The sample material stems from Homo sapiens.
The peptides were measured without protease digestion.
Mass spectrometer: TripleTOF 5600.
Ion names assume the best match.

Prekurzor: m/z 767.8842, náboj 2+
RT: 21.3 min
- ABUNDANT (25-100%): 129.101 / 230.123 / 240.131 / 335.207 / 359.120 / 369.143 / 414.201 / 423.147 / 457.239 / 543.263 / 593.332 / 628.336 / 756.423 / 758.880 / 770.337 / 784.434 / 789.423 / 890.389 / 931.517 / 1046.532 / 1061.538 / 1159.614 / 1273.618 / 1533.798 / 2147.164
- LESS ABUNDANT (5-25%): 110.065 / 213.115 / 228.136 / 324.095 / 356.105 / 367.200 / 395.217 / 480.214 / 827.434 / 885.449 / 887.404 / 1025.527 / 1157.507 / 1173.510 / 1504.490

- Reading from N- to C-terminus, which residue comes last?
  E (glutamate).

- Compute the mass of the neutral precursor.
  The value is 1533.754 Da, the product of (m/z − 1.00728) and 2.

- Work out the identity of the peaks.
  628.34: b5
784.43: b7
931.52: b8
1046.53: b9
1159.61: b10
359.12: y3-NH3
890.39: y8-NH3
240.13: b2-H2O
457.24: b8-H2O^2+
758.88: precursor-H2O^2+
414.20: internal QEGV

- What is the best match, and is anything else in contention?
  * EKIQEGVFDINNE [98%]

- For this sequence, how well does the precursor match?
  m/z (calc) = 767.8728; error = +14.8 ppm.

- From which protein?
  Ras-related protein Rab-2A (RAB2A, P61019), residues 169 to 181.